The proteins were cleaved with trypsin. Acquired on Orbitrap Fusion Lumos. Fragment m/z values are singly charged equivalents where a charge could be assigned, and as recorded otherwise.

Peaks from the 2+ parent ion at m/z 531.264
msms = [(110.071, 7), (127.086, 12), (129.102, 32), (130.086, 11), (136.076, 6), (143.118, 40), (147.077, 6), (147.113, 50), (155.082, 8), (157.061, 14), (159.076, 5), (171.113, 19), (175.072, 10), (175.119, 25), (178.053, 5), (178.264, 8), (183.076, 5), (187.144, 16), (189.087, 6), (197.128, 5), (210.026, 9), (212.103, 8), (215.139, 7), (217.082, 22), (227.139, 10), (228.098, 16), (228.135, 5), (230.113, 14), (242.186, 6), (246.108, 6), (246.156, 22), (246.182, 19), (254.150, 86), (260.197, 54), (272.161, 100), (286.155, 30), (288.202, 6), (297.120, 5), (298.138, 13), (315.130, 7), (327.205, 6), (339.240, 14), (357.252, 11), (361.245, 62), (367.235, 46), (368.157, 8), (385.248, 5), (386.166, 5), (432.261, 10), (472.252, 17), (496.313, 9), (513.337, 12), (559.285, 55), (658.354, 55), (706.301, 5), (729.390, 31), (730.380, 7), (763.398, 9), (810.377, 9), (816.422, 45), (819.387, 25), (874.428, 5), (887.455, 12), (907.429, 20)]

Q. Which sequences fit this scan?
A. SSASAVSPEAR [99%]

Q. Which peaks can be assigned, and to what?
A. [(658.35, "y6"), (559.29, "y5"), (816.42, "y8"), (729.39, "y7"), (175.12, "y1"), (246.16, "y2"), (472.25, "y4"), (228.10, "b3-18"), (157.06, "b2-18"), (230.11, "int(ASA)"), (298.14, "int(PEA)"), (887.46, "y9"), (175.07, "b2"), (212.10, "int(ASA-18)"), (315.13, "b4-18"), (246.11, "b3"), (147.08, "a2"), (386.17, "b5-18")]

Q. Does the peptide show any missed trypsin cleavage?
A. Zero.

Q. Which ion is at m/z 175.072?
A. m/z 175.072, ion b2, the first 2 residues (SS), charge 1+.

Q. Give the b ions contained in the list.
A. b2 and b3.

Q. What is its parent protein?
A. EZH inhibitory protein (Ezhip, B1B0V2), residues 300 to 310.